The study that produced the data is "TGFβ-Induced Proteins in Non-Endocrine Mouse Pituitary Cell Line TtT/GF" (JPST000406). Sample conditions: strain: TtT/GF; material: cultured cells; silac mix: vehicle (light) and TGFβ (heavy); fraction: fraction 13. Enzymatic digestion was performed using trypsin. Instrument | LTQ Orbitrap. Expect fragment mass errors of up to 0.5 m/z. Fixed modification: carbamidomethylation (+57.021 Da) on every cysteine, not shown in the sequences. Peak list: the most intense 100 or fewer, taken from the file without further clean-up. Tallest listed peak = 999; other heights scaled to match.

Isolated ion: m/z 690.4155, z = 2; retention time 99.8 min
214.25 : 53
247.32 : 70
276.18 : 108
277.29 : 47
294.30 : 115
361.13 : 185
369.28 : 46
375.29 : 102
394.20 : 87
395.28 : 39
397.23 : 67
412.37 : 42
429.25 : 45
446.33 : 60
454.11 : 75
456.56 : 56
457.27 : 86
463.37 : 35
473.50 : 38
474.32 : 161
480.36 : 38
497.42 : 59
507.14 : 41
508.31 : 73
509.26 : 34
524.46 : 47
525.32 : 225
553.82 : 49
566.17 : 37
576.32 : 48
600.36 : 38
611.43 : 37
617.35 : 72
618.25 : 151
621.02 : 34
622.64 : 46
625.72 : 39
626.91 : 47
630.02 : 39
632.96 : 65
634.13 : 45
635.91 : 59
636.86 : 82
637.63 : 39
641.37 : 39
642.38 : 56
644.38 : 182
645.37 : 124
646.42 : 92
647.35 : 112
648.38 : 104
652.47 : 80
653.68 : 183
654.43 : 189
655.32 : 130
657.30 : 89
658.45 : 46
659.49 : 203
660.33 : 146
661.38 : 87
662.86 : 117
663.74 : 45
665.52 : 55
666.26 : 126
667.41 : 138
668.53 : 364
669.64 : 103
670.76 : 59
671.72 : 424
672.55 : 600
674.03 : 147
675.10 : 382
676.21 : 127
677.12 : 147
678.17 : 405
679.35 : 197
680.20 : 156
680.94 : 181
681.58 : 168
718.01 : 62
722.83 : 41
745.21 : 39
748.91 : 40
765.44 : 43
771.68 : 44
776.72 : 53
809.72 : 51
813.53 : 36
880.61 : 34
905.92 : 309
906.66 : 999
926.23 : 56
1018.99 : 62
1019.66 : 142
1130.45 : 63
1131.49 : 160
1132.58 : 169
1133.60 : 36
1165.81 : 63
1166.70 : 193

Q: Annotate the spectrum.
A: 906.66 -> y8, 1019.66 -> y9, 1166.70 -> y10, 214.25 -> b2, 361.13 -> b3, 474.32 -> b4, 813.53 -> b7, 457.27 -> b4-NH3, 446.33 -> a4, 681.58 -> p-H2O 2+

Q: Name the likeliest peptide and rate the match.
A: VNFLPEIITLSK[Label:13C(6)]
Confidence in the match: firm

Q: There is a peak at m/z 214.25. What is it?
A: m/z 214.25 is labelled b2, which refers to the first 2 residues (VN), charge 1+.

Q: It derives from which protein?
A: Cytoplasmic dynein 1 heavy chain 1 (Dync1h1, Q9JHU4), residues 735 to 746.

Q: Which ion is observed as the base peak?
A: Ion y8 is the peak at m/z 906.66: the last 8 residues (PEIITLSK), charge 1+.